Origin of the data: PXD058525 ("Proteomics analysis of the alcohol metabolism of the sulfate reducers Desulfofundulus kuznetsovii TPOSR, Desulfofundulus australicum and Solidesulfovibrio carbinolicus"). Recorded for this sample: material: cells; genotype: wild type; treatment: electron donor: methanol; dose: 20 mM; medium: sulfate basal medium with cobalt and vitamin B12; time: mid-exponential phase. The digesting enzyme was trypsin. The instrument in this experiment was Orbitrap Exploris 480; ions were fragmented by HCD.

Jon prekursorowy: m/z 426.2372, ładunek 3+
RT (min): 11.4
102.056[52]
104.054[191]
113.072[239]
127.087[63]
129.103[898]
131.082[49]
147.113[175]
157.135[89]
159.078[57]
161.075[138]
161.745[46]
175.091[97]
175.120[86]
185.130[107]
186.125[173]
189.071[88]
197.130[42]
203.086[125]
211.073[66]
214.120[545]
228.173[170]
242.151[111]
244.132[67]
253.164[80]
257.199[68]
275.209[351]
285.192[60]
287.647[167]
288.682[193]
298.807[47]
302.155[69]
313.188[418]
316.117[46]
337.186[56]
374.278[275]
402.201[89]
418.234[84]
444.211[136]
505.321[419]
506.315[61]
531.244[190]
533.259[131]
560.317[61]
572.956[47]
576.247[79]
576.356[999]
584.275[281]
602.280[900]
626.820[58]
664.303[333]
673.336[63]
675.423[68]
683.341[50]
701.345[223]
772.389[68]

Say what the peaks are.
y1+ +K (147.113), y2+ +K (275.209), y3+ +V (374.278), y4+ +M (505.321), y4++ (253.164), y5+ +A (576.356), y5++ (288.682), y6+ +V (675.423), b2+ +GT (159.078), b4+ +KD (402.201), b5+ +E (531.244), b6+ +A (602.280), b7+ +V (701.345), b8+ +A (772.389), y1-H2O+ (129.103), y2-H2O+ (257.199), b6-H2O+ (584.275), b7-H2O+ (683.341), a2+ (131.082), int AM-CO (175.091), int AM (203.086), int VK (228.173), int AVA (242.151), int KD (244.132), int VAM (302.155), int DEA (316.117), int KDEA (444.211), imm E (102.056), imm M (104.054)

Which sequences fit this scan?
GTKDEAVAMVKK (0.99)

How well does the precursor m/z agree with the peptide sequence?
The error is +3.2 ppm relative to the theoretical m/z of 426.2358.

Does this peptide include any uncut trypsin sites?
2 missed: after K3 and K11.

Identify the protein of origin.
Histidine kinase (C3Y92_15635, A0A4P6HMX2, Solidesulfovibrio carbinolicus), residues 26 to 37.